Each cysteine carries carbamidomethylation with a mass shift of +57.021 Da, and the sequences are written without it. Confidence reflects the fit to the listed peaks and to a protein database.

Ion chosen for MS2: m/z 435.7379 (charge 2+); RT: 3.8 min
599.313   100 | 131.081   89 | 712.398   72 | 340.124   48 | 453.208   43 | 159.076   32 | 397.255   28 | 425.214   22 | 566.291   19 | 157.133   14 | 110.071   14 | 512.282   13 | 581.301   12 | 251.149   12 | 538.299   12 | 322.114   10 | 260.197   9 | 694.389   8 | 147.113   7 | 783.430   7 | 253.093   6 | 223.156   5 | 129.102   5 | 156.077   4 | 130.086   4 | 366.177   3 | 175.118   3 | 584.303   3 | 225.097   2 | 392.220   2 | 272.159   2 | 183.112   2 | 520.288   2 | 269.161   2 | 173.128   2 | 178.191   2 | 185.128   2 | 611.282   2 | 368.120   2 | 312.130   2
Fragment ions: y1 +K (147.11) | y2 +L (260.20) | y3 +H (397.26) | y4 +D (512.28) | y5 +S (599.31) | y6 +I (712.40) | y7 +A (783.43) | y7++ (392.22) | b2 +SA (159.08) | b3 +I (272.16) | b6 +SDH (611.28) | y1-H2O (129.10) | y1-NH3 (130.09) | y5-H2O (581.30) | y6-H2O (694.39) | a2 (131.08) | internal AI-CO (157.13) | internal AI (185.13) | internal HL-CO (223.16) | internal DH-CO (225.10) | internal HL (251.15) | internal DH (253.09) | internal SDH-H2O (322.11) | internal SDH (340.12) | internal DHL (366.18) | internal ISDH (453.21) | H immonium (110.07)
Proposed sequence: SAISDHLK
Certainty: 0.99
PTMs: none
Calculated monoisotopic mass: 869.4607 Da
Order not shown by the fragments: none

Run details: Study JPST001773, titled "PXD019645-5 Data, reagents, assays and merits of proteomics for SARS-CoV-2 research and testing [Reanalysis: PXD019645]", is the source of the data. The protease used was trypsin. Which instrument? Orbitrap Fusion Lumos.